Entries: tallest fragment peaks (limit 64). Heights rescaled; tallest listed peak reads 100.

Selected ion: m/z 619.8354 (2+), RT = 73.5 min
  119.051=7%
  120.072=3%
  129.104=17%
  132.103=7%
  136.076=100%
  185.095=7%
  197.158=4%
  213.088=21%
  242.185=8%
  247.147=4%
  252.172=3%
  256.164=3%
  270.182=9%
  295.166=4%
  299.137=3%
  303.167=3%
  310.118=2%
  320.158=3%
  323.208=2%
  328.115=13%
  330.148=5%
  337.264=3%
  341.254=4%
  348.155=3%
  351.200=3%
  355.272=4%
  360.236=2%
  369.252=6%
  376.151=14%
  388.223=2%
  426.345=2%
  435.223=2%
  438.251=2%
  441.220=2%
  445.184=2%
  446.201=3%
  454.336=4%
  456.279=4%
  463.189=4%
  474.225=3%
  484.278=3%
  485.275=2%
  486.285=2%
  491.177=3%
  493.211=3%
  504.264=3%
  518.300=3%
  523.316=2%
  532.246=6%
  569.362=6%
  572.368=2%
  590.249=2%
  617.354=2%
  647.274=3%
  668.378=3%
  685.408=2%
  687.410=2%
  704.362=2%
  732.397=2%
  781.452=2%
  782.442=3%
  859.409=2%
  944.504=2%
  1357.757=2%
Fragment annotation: 132.103 (y1), 295.166 (y2), 242.185 (b2), 355.272 (b3), 454.336 (b4), 569.362 (b5), 781.452 (b7), 944.504 (b8), 337.264 (b3-H2O), 426.345 (a4), 328.115 (int DPD), 341.254 (int KLV), 376.151 (int PDY), 456.279 (int KLVD), 491.177 (int DPDY), 136.076 (imm. Y)
Best candidate: IKLVDPDYYI
Match confidence: 99%
Alternative assignments: none found
Molecular formula: C60H91N11O17 | Cleavages seen: 7 of 9 | From protein: Serine acetyltransferase (Cgl2563, Q8NML0) | Taxon: Corynebacterium glutamicum | Measured neutral mass: 1237.656 Da | Stretches of unproven order: I1-K2, P6-D7

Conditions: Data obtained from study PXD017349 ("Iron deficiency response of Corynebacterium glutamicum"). This one is from Corynebacterium glutamicum ATCC 13032. Conditions of this sample: strain: ATCC 13032; genotype: wild type; material: cells; medium: glucose minimal medium; time: late exponential phase; treatment: regular iron; dose: 36 µM iron. Protein digestion was performed with trypsin. Data were collected on TripleTOF 6600.